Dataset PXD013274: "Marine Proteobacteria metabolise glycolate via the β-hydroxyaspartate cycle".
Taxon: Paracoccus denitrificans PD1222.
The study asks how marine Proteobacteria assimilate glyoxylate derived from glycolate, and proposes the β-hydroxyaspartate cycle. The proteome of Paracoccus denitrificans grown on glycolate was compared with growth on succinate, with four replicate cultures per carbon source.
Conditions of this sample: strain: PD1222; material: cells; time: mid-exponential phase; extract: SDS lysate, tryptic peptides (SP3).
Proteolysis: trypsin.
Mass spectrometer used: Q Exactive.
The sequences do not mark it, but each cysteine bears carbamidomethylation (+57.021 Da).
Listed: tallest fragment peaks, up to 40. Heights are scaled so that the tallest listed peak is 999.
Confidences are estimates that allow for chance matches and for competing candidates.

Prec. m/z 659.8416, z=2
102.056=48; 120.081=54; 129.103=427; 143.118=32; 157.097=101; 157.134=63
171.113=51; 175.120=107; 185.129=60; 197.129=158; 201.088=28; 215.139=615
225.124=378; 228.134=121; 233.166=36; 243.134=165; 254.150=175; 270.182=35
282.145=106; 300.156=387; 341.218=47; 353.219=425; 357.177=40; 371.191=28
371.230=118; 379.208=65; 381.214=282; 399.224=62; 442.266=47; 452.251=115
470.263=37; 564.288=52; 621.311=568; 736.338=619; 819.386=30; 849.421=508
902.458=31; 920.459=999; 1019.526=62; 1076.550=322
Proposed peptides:
  ELGVALDGGQGFR	confident
Chemical formula: C57H91N17O19 | Calculated mass: 1317.6677 Da | Precursor mass error: +0.7 ppm | Bonds covered: 9 of 12 | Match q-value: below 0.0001 | Residues whose order the peaks leave open: E1-L2, G9-Q10, G11-F12
Identified fragments: 175.12 = y1; 379.21 = y3; 564.29 = y5; 621.31 = y6; 736.34 = y7; 849.42 = y8; 920.46 = y9; 1019.53 = y10; 1076.55 = y11; 243.13 = b2; 300.16 = b3; 399.22 = b4; 470.26 = b5; 225.12 = b2-H2O; 282.15 = b3-H2O; 381.21 = b4-H2O; 452.25 = b5-H2O; 102.06 = a1; 215.14 = a2; 371.23 = a4; 442.27 = a5; 129.10 = internal GV-CO; 143.12 = internal LG-CO; 157.10 = internal GV; 157.13 = internal AL-CO; 171.11 = internal LG; 185.13 = internal AL; 228.13 = internal GVA; 270.18 = internal LGV; 341.22 = internal LGVA; 357.18 = internal ALDG; 120.08 = imm(F)